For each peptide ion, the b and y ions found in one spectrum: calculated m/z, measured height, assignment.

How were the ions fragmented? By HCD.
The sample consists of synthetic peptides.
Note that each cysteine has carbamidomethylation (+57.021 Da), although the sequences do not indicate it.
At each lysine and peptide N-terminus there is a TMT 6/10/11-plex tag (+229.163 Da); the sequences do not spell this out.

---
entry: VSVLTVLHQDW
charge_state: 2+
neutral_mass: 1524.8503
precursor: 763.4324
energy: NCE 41
mz_values: [729.4708,628.4232,515.3391,828.5392,416.2707,941.6233,329.2386,205.0972,585.2416,320.1241,448.1827,539.8447,661.3875,603.8740,698.3256]
intensity_values: [1.00,0.60,0.50,0.48,0.29,0.29,0.23,0.14,0.10,0.06,0.03,0.03,0.02,0.01,0.01]
label: ["b5","b4","b3","b6","b2","b7","b1","y1","y4","y2","y3","b8(2+)","b10(2+)","b9(2+)","y5"]

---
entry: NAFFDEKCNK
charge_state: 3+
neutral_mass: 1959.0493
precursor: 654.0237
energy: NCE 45
mz_values: [344.2131,415.2502,824.4140,562.3187,650.3493,376.2757,490.3187,953.4566,709.3871,568.8286,504.3073,699.8762,626.3420,773.4104,808.9290,1251.6768,655.8609]
intensity_values: [1.00,0.82,0.70,0.53,0.42,0.35,0.24,0.16,0.15,0.13,0.06,0.04,0.03,0.03,0.03,0.03,0.02]
label: ["b1","b2","b5","b3","y3","y1","y2","b6","b4","y5(2+)","y4(2+)","y7(2+)","y6(2+)","y8(2+)","y9(2+)","y6","b7(2+)"]

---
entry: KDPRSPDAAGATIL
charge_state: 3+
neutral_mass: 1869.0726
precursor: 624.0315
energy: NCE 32
mz_values: [702.4550,351.7312,813.4542,762.9304,727.4118,245.1860,132.1019,627.8640,698.9011,536.2933,869.9962,1168.6321,663.3825,478.3081,545.3293,587.4281]
intensity_values: [1.00,0.59,0.56,0.45,0.24,0.17,0.09,0.09,0.09,0.07,0.06,0.05,0.04,0.01,0.01,0.01]
label: ["b2","b2(2+)","b12(2+)","b11(2+)","b10(2+)","y2","y1","b7(2+)","b9(2+)","y11(2+)","b13(2+)","y12","b8(2+)","b4(2+)","y6","b1"]

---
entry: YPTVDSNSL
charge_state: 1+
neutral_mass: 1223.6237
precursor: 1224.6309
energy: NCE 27
mz_values: [393.2336,805.4293,832.4047,690.4024,1006.5043,1093.5364,591.3340,892.4614,490.2863,634.3043,535.2358]
intensity_values: [1.00,1.00,0.92,0.37,0.30,0.23,0.21,0.19,0.06,0.03,0.02]
label: ["b1","b5","y8","b4","b7","b8","b3","b6","b2","y6","y5"]

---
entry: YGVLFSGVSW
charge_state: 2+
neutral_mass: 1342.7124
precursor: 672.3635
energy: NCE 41
mz_values: [549.3234,662.4075,205.0972,292.1292,953.5294,450.2550,896.5079,809.4759,393.2336,1052.5978]
intensity_values: [1.00,0.93,0.51,0.37,0.37,0.36,0.27,0.25,0.13,0.03]
label: ["b3","b4","y1","y2","b7","b2","b6","b5","b1","b8"]

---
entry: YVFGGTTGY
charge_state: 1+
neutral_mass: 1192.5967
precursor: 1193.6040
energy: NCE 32
mz_values: [393.2336,492.3019,639.3704,696.3918,753.4133,854.4610,955.5087,1012.5301,340.1503,702.3093,239.1026,555.2409,801.3777]
intensity_values: [1.00,1.00,0.52,0.28,0.25,0.25,0.13,0.09,0.03,0.03,0.01,0.01,0.01]
label: ["b1","b2","b3","b4","b5","b6","b7","b8","y3","y7","y2","y6","y8"]